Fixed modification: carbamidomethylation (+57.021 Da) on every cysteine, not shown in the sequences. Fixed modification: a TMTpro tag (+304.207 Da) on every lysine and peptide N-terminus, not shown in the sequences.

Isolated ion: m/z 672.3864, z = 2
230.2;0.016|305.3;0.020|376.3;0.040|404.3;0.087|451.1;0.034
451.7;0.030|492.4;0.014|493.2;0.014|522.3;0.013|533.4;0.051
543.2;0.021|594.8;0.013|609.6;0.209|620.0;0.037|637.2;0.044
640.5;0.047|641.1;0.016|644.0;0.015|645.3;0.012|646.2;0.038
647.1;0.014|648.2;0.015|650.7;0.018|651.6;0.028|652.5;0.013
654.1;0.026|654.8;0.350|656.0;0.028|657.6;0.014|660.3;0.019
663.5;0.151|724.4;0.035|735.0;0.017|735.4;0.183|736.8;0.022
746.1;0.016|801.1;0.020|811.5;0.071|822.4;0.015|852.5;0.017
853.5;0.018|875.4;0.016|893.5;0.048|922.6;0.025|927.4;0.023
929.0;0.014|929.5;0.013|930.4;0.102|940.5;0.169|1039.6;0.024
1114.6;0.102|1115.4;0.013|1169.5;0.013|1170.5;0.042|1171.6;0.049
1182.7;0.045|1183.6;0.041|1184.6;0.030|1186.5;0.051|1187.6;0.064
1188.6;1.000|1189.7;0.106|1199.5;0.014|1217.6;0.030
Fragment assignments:
y2 +AK	522.3
y3 +S	609.6
y4 +D	724.4
y5 +S	811.5
y6 +E	940.5
b1 +V	404.3
b2 +E	533.4
b4 +SD	735.4
b6 +SA	893.5
y6-18	922.6
a1	376.3
precursor-18(2+)	663.5
Possible peptides:
  VESDSAK (almost certain)
Mods: only the fixed ones
Chemical formula: C45[13C]14H100N10[15N]4O20
Theoretical neutral mass: 1342.7589 Da
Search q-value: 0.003
Cleavage: one end was not made by the enzyme
Order not fixed by the main ion series: none

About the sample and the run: The sample was sourced from Mus musculus. Sample conditions: material: retina; mixed conditions: nine mouse strains at 4, 12 and 18 months, both sexes, plus pooled carrier channel. Proteins were subjected to digestion with trypsin. Fragmentation: CID; instrument: Orbitrap Eclipse. Fragment m/z values are accurate only to about 0.5.